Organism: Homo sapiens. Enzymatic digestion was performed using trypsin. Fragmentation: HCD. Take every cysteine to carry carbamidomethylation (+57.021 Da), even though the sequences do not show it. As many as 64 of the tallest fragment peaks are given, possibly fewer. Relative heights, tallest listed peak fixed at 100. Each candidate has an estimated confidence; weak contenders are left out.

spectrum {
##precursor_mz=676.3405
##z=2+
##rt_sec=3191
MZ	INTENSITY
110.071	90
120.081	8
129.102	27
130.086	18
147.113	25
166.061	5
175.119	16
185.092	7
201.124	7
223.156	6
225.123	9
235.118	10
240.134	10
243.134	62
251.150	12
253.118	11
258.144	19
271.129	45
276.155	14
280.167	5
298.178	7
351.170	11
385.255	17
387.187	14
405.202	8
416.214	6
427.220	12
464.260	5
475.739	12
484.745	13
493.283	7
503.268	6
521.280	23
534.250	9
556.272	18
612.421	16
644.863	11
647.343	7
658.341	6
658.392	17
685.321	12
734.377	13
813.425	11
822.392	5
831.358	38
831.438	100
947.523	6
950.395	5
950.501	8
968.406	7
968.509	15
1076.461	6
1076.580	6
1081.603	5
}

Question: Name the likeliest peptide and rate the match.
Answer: {"(+42.01)-DLLHPSLEEEK": 0.99}

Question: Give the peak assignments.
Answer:
m/z 110.071: imm H
m/z 129.102: y1-H2O
m/z 130.086: y1-NH3
m/z 147.113: y1
m/z 185.092: internal PS
m/z 201.124: internal SL
m/z 243.134: a2
m/z 253.118: b2-H2O
m/z 258.144: y2-H2O
m/z 271.129: b2
m/z 276.155: y2
m/z 280.167: internal PSL-H2O
m/z 298.178: internal PSL
m/z 387.187: y3-H2O
m/z 405.202: y3
m/z 416.214: y7^2
m/z 475.739: y8-H2O^2
m/z 484.745: y8^2
m/z 493.283: a4
m/z 503.268: b4-H2O
m/z 521.280: b4
m/z 534.250: y4
m/z 556.272: internal PSLEE
m/z 647.343: y5
m/z 734.377: y6